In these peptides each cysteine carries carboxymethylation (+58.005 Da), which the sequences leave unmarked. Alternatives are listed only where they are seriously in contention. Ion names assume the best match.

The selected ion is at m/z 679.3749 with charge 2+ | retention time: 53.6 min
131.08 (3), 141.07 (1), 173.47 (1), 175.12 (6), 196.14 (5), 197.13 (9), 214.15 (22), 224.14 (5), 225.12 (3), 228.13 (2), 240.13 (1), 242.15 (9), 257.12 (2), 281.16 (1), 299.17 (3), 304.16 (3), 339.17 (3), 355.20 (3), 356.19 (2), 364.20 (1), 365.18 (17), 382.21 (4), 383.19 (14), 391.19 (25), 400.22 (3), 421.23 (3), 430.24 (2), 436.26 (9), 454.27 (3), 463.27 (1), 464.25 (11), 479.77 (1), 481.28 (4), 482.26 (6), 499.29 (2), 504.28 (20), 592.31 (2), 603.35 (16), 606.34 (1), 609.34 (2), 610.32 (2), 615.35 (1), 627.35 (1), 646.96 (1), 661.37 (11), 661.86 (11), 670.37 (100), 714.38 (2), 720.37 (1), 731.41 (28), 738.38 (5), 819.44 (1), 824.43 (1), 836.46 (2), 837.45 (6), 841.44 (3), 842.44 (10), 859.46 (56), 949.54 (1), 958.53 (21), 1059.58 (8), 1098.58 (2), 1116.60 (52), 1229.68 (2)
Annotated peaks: 670.37 parent-H2O(2+); 859.46 y7; 1116.60 y10; 731.41 y6; 391.19 y3; 214.15 a2; 958.53 y8; 504.28 y4; 603.35 y5; 383.19 b4-NH3; 842.44 y7-NH3; 242.15 b2; 1059.58 y9; 482.26 b5-NH3; 837.45 b8-NH3; 175.12 y1; 738.38 b7-NH3; 224.14 b2-H2O; 382.21 b4-H2O; 481.28 b5-H2O; 225.12 b2-NH3; 421.23 y7-H2O(2+); 304.16 y2; 400.22 b4; 299.17 b3; 714.38 y6-NH3; 356.19 int. VQQ; 1098.58 y10-H2O; 610.32 b6-NH3; 228.13 int. VQ; 1229.68 y11; 257.12 int. QQ; 609.34 b6-H2O; 430.24 y7(2+); 499.29 b5; 836.46 b8-H2O; 949.54 b9-H2O; 281.16 b3-H2O; 615.35 y11(2+); 627.35 b6; 606.34 y11-H2O(2+); 479.77 y8(2+)
Peptide call: QLGTVQQVISER
Probability correct: 99%
Modified residues: none
Calculated mass: 1356.7361 Da
Error: -0.6 ppm
Bonds covered: 11 of 11
Measured neutral mass: 1356.735 Da

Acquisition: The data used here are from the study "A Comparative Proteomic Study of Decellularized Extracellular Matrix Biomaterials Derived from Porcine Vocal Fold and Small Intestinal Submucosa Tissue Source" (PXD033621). The sample originates from Sus scrofa. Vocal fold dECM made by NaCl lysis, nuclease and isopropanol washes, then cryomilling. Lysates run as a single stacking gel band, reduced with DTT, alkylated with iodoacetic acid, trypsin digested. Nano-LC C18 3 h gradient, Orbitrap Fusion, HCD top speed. Sample details: material: small intestinal submucosa; treatment: decellularized (commercial). Digestion enzyme: trypsin. MS instrument: Orbitrap Fusion.